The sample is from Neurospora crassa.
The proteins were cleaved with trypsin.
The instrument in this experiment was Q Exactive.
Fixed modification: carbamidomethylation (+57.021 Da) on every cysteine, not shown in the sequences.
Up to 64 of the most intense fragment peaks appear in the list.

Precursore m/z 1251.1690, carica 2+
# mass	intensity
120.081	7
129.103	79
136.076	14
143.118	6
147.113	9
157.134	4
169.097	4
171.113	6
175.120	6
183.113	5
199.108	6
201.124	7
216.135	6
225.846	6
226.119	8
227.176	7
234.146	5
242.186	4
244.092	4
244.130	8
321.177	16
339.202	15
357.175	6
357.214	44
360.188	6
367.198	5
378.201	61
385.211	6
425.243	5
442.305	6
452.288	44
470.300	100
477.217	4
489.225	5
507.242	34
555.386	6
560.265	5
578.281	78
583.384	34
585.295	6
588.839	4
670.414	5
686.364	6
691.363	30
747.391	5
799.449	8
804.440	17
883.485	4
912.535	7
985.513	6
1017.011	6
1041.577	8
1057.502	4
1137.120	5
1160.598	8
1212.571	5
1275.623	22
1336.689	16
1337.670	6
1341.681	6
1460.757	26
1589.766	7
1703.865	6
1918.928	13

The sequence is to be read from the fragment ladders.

The precursor at m/z 1251.1690 with charge 2+ has a neutral mass of 2500.323 Da.

Reading from the C-terminal end, the y series starts at water plus a proton (19.018):
y1 147.113: +128.095 = K
y2 234.146: +87.033 = S
y3 321.177: +87.031 = S
y4 378.201: +57.024 = G
y5 507.242: +129.041 = E
y6 578.281: +71.039 = A
y7 691.363: +113.082 = L/I
y8 804.440: +113.077 = L/I
y? 1160.598: +356.158 = a gap (residues unknown)
y? 1275.623: +115.025 = D
y? 1460.757: +185.134 = possibly G + K (order not shown)
Difference between MH+ and the last y ion: 1040.57 = a gap (residues unknown)

With a proton (1.007) as the starting point, the b ladder from the N-terminus reads:
b? 357.214: +356.207 = a gap (residues unknown)
b? 470.300: +113.086 = L/I
b? 583.384: +113.084 = L/I
b? 670.414: +87.030 = S
b? 799.449: +129.035 = E
b? 912.535: +113.086 = L/I
b? 1041.577: +129.042 = E

Reading, N- to C-terminus: <356.207>LLSELE<185.134>D<356.158>LLAEGSSK (unresolved stretches are given as masses). Mass does not tell L from I, so L stands for either.

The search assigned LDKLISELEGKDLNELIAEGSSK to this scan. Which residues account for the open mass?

Gap 356.207 -> LDK (356.206)
Gap 185.134 -> GK (185.116)
Gap 356.158 -> LNE (356.170)
Whole peptide: calculated 2500.327 Da, measured 2500.323.

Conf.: very strong, 99%
Annotation: y1-H2O at 129.103, y1 at 147.113, a2 at 201.124, y2-H2O at 216.135, internal LI at 227.176, y2 at 234.146, internal KL at 242.186, internal NE at 244.092, internal DK at 244.130, y3 at 321.177, b3-H2O at 339.202, internal LNE at 357.175, b3 at 357.214, y4-H2O at 360.188, y4 at 378.201, a4 at 442.305, b4-H2O at 452.288, b4 at 470.300, y5-H2O at 489.225, y5 at 507.242, a5 at 555.386, y6-H2O at 560.265, y6 at 578.281, b5 at 583.384, b6 at 670.414, y7 at 691.363, b7 at 799.449, y8 at 804.440, b8 at 912.535, b9 at 1041.577, y21++ at 1137.120, y11 at 1160.598, y12 at 1275.623, y14 at 1460.757, y18 at 1918.928